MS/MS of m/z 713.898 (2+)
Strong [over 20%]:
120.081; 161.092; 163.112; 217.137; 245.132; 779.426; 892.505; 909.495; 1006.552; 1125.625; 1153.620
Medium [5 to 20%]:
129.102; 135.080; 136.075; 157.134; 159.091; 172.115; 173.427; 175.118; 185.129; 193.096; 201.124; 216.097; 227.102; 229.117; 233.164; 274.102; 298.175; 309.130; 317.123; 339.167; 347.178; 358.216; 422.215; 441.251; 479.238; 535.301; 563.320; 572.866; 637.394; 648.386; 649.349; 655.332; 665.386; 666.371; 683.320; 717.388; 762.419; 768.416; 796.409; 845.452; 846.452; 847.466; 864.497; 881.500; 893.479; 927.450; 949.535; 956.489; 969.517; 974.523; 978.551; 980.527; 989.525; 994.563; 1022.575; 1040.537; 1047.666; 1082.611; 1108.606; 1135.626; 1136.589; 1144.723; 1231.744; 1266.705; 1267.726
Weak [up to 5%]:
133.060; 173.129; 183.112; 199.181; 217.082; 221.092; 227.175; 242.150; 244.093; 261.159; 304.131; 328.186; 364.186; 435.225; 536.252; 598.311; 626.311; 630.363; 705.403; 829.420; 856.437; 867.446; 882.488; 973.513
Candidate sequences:
- MILLGHNLGGFLAA	0.99
Matched intensity: 54% | From protein: 1-acylglycerol-3-phosphate O-acyltransferase ABHD5 (ABHD5, Q8WTS1) | Residues: 147-160 | Organism: Homo sapiens | Neutral mass: 1425.781 Da | Cleavage: one end was not made by the enzyme
Peaks accounted for: y2 (161.092); y8 (762.419); y10 (956.489); y11²⁺ (535.301); y13²⁺ (648.386); b2 (245.132); b3 (358.216); b6 (665.386); b7 (779.426); b8 (892.505); b9 (949.535); b10 (1006.552); b11 (1153.620); b12 (1266.705); b10-NH3 (989.525); b11-H2O (1135.626); b11-NH3 (1136.589); a2 (217.137); a10 (978.551); a11 (1125.625); internal LA-CO (157.134); internal LA (185.129); internal IL-CO (199.181); internal IL (227.175); internal FL-CO (233.164); internal FL (261.159); internal GHN (309.130); internal LGHN (422.215); imm. F (120.081)

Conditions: Derived from Homo sapiens. Proteins were cut into peptides with trypsin. The instrument was Orbitrap Fusion, and the fragmentation method was HCD.